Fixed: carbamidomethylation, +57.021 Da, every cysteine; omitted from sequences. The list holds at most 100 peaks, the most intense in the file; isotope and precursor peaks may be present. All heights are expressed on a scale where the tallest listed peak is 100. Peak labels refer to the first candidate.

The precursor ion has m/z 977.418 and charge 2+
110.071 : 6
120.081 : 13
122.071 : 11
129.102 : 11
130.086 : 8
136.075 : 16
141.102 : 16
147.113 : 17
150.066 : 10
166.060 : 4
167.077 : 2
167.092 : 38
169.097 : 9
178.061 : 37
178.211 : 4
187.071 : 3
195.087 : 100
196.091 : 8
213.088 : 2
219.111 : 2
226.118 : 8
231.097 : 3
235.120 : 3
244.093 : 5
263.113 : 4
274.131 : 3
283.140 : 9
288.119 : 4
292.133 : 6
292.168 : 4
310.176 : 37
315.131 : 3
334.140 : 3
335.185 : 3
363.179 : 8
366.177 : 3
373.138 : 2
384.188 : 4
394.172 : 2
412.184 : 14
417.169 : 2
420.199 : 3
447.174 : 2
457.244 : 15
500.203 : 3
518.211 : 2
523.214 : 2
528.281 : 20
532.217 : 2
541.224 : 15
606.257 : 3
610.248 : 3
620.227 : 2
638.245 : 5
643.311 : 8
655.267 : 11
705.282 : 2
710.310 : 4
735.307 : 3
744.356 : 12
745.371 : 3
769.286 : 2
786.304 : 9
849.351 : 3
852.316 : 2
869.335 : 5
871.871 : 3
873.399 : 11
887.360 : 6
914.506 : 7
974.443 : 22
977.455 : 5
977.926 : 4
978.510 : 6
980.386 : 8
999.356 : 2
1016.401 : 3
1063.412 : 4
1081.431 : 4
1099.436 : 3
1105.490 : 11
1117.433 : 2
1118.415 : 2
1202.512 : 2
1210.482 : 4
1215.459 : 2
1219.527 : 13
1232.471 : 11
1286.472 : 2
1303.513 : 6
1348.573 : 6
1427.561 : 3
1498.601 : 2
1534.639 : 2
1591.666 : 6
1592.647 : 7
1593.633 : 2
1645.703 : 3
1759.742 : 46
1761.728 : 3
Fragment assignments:
mz,ion
110.07,H immonium
120.08,F immonium
129.10,y1-H2O
130.09,y1-NH3
136.08,Y immonium
141.10,PA-CO internal
147.11,y1
167.09,a2
169.10,PA internal
187.07,GE internal
195.09,b2
196.09,b2 isotope
213.09,TE-H2O internal
219.11,AF internal
226.12,PAG internal
231.10,TE internal
235.12,HP internal
244.09,EN internal
274.13,b3-H2O
283.14,PAGG internal
288.12,TDA internal
292.17,y2-H2O
310.18,y2
315.13,AGGE internal
334.14,DAF internal
335.19,a4
363.18,b4
373.14,EEN internal
412.18,PAGGE internal
420.20,b5
447.17,TETD internal
457.24,y3
528.28,y4
532.22,b11-H2O 2+
541.22,b11 2+
606.26,b7
643.31,y5
735.31,b8
744.36,y6
849.35,b9
871.87,y16-NH3 2+
873.40,y7
974.44,y8
980.39,b10
1063.41,b11-H2O
1081.43,b11
1105.49,y9
1202.51,y10-NH3
1210.48,b12
1219.53,y10
1348.57,y11
1534.64,y13
1591.67,y14
1759.74,y16
Potential peptides: {"GHPAGGEENMTETDAFYK": 0.99}
PTMs: none; Chemical formula: C83H120N22O31S; Monoisotopic mass: 1952.8211 Da; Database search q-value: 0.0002; Neutral mass: 1952.821 Da; Order not shown by the fragments: G1-H2, P3-A4, G6-E7

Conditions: Protease for the digest: trypsin. What were the spectra measured on? Orbitrap Fusion Lumos.